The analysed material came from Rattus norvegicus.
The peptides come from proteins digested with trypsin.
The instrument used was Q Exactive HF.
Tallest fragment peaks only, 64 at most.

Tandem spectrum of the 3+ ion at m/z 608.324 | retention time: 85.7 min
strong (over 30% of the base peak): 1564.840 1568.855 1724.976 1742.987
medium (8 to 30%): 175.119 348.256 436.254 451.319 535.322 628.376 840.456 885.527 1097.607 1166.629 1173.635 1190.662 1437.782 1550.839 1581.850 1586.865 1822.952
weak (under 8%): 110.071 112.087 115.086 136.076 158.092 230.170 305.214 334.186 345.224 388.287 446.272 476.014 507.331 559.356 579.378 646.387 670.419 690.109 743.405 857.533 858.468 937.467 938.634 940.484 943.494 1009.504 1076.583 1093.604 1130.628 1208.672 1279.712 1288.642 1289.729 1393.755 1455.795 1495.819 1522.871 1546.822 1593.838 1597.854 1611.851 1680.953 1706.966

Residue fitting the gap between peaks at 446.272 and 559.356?
The peaks are 113.084 apart, matching leucine or isoleucine (L/I) with residue mass 113.084.

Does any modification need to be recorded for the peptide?
Yes, this peptide has a TMTpro tag on the N-terminus and phosphorylation on S8.

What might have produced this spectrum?
[TMTpro]-MVPPRPDS[Phospho]LTGLR [0.99]

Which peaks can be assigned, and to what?
175.12  y1
345.22  y3
446.27  y4
559.36  y5
1288.64  y11
436.25  b1
535.32  b2
885.53  b5
1097.61  b7
158.09  y1-17
628.38  y6-98
743.41  y7-98
840.46  y8-98
1093.60  y10-98
1190.66  y11-98
1289.73  y12-98
1166.63  b8-98
1279.71  b9-98
1437.78  b11-98
507.33  a2
857.53  a5
1822.95  prec
112.09  immonium R-17
305.21  tag ion

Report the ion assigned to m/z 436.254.
The peak at m/z 436.254 is assigned to b1, which represents the first residue (M), charge 1+.

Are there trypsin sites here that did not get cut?
Zero missed sites.